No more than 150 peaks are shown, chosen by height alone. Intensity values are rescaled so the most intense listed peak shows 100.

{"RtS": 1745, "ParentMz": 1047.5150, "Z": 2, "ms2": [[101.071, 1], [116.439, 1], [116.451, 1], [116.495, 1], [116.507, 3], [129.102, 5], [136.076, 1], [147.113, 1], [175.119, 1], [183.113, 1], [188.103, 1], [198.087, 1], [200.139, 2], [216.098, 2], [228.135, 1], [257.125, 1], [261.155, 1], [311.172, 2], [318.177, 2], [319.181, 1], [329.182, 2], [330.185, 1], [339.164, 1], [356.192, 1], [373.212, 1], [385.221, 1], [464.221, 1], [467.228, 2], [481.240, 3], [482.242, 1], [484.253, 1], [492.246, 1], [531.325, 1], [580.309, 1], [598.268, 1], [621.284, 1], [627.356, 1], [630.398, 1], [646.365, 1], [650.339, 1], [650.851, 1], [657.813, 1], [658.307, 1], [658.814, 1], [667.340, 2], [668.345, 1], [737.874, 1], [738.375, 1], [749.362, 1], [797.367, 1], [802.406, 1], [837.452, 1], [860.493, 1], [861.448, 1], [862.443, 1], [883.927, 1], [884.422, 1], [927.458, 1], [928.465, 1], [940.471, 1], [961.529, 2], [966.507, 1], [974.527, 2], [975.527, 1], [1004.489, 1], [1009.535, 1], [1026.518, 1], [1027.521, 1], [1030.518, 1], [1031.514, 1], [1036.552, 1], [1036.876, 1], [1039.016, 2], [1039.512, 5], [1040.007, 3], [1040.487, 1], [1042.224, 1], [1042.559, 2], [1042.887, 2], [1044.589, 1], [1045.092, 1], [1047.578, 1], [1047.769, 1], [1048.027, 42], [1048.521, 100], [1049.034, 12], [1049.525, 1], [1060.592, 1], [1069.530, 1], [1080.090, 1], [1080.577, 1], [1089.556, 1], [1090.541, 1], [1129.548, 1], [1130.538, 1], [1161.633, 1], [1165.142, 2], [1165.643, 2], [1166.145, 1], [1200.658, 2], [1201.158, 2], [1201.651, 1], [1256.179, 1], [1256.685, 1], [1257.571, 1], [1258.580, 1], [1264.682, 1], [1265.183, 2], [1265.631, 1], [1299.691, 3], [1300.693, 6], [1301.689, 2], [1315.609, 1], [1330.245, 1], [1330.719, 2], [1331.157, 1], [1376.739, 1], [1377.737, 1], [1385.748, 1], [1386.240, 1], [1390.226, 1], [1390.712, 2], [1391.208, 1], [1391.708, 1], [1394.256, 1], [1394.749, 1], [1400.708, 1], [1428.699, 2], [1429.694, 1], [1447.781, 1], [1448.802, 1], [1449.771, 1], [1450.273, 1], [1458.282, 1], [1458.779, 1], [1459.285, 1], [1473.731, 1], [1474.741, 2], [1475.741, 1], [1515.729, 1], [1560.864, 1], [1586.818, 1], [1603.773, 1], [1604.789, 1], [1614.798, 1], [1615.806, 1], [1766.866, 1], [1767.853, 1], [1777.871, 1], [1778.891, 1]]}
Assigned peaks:
* 147.113 = y1
* 261.155 = y2
* 318.177 = y3
* 481.240 = y4
* 580.309 = y5
* 667.340 = y6
* 837.452 = y8
* 385.221 = b3
* 627.356 = b5
* 927.458 = b8
* 1026.518 = b9
* 1129.548 = b10
* 1257.571 = b11
* 657.813 = b12^2
* 129.102 = y1-H2O
* 464.221 = y4-NH3
* 749.362 = b14-NH3^2
* 1039.016 = prec-NH3^2
* 101.071 = Imm-Q
* 136.076 = Imm-Y
* 319.181 = y3 M+1
* 482.242 = y4 M+1
* 668.345 = y6 M+1
* 928.465 = b8 M+1
* 1027.521 = b9 M+1
* 1258.580 = b11 M+1
Best match: RLDLEGNEVCQGISVYGNK
Match confidence: probable
Chemical formula: C88H144N26O31S | Precursor error: -2.7 ppm | Bond coverage: 13 of 18 | Protein match: Glucose-6-phosphate isomerase (pgi, B2UNS2) | Protein positions: 320-338 | Measured neutral mass: 2093.015 Da | Order not shown by the fragments: R1-D3, L4-E5, G6-E8

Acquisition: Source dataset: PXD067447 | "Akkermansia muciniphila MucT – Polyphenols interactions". Taxonomy: Akkermansia muciniphila ATCC BAA-835. Sample conditions: strain: MucT (ATCC BAA-835); material: cells; medium: basal medium; treatment: vehicle control; time: 21 h. Proteins were subjected to digestion with trypsin. The spectra come from Orbitrap Exploris 480, and fragmentation was by HCD.